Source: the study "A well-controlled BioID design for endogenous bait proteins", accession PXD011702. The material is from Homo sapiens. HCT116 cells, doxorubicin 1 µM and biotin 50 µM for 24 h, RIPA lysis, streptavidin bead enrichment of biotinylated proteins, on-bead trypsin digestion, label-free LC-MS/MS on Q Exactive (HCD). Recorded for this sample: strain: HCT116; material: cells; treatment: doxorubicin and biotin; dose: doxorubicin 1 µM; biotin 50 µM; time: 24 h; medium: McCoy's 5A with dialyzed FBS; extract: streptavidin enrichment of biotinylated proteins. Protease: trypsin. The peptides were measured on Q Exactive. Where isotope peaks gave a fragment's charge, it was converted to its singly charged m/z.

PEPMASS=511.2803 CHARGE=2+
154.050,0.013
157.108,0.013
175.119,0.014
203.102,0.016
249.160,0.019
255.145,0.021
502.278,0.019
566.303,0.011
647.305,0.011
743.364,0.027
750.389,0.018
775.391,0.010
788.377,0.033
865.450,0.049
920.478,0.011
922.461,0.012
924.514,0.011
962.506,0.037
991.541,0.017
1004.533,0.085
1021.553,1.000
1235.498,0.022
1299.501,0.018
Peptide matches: {"RPSPQPSPR": "fairly high, 90%"}
Molecular formula: C43H72N16O13 | Theoretical neutral mass: 1020.5465 Da | Error: -0.4 ppm | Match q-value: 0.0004 | Neutral mass: 1020.546 Da
Fragment assignments:
prec 1021.553
y8 865.450
y2-NH3 255.145
prec-H2O++ 502.278
b7 750.389
y1 175.119
y1-H2O 157.108
b5 566.303